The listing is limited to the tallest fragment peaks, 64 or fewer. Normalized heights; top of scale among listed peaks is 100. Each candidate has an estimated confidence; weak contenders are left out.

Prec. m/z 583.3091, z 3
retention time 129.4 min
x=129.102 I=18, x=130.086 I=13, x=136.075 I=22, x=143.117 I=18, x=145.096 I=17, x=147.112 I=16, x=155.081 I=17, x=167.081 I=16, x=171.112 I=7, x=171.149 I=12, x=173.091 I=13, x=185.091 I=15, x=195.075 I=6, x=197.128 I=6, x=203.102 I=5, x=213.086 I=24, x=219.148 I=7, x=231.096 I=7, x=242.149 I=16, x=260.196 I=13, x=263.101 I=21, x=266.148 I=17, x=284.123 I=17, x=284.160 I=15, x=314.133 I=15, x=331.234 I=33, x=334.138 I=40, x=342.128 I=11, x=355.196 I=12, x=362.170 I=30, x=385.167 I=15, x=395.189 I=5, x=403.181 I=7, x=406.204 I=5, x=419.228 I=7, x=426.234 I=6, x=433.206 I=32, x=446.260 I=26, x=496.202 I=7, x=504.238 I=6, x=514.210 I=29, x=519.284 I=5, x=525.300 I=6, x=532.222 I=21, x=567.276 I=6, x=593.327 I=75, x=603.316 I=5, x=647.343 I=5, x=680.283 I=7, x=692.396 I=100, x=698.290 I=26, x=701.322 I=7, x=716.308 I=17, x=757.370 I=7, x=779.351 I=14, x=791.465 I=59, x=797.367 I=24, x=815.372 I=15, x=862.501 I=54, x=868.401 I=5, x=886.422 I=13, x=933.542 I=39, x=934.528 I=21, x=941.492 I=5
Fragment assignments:
ion	m/z
y1 +K	147.112
y2 +I	260.196
y3 +A	331.234
y4 +D	446.260
y5 +F	593.327
y6 +V	692.396
y7 +V	791.465
y8 +A	862.501
y9 +A	933.542
b2 +AT	173.091
b4 +ET	403.181
b5 +E	532.222
b7 +PS	716.308
b8 +V	815.372
y1-H2O	129.102
y1-NH3	130.086
b2-H2O	155.081
b3-H2O	284.123
b4-H2O	385.167
b5-H2O	514.210
b8-H2O	797.367
b9-H2O	868.401
a2	145.096
int(VA-CO)	143.117
int(PS-H2O)	167.081
int(VA)	171.112
int(PS)	185.091
int(TE-CO)	203.102
int(TE-H2O)	213.086
int(TE)	231.096
int(VAA)	242.149
int(FD)	263.101
int(PSV-H2O)	266.148
int(PSV)	284.160
int(EPS)	314.133
int(FDA)	334.138
int(PSVA)	355.196
int(VFD)	362.170
int(PSVAA)	426.234
int(VFDA)	433.206
int(PSVAAV)	525.300
Matches:
- ATETEPSVAAVVFDAIK	99%
Molecular formula: C78H126N18O27
Calculated monoisotopic mass: 1746.9040 Da
Error: +0.9 ppm
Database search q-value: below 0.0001
Protein: SLK (MEDL_49682, A0A8S3U181)
Taxon: Mytilus edulis
Order taken from the database: A1-T2, E3-T4, P6-S7

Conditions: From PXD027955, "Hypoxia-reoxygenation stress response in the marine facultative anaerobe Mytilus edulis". The sample was obtained from Mytilus edulis. The sample: material: digestive gland mitochondria; extract: phosphoprotein enrichment; treatment: hypoxia-reoxygenation (10 min anoxia, 15 min reoxygenation). Peptides were generated by digestion with trypsin. Acquisition instrument: Q Exactive.